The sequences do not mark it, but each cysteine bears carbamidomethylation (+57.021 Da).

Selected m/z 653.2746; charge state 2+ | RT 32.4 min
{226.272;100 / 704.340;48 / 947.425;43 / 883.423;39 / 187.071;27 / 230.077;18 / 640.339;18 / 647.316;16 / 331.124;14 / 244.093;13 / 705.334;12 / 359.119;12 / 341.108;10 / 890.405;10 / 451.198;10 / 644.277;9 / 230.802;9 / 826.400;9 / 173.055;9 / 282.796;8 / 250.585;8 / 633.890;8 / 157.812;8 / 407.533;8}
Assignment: N(deam)GGEGGEGPVM(ox)ER
Estimated probability: 0.98
Modifications: deamidation on N1 and oxidation on M11
Chemical formula: C50H80N16O23S
Theoretical neutral mass: 1304.5303 Da
Cleavages seen: 7 of 12
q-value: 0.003
Source protein: Hyaluronan/mRNA-binding protein domain-containing protein (CHLRE_09g393358v5, A8J087)
Species: Chlamydomonas reinhardtii
Neutral mass: 1304.535 Da
Explained peaks:
704.340	y6
947.425	y9
883.423	y9-CH4SO
230.077	b3
640.339	y6-CH4SO
647.316	y5
331.124	a4
244.093	int(GGE)
359.119	b4
341.108	b4-H2O
890.405	y8
451.198	y3
644.277	precursor-H2O++
826.400	y8-CH4SO
173.055	b2

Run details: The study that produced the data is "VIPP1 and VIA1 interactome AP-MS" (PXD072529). The study covers Synechocystis sp. PCC 6803 and Chlamydomonas reinhardtii. Digitonin lysis, anti-VIPP1 (Protein A Dynabeads) or anti-FLAG M2 immunoprecipitation, SDS-PAGE, in-gel reduction, alkylation and trypsin digestion; nano-LC C18 with Orbitrap Exploris 480 FAIMS DDA or Orbitrap Astral DIA. Sample conditions: extract: co-immunoprecipitation eluate, in-gel trypsin digest. Cleavage enzyme: trypsin. Fragmentation by HCD.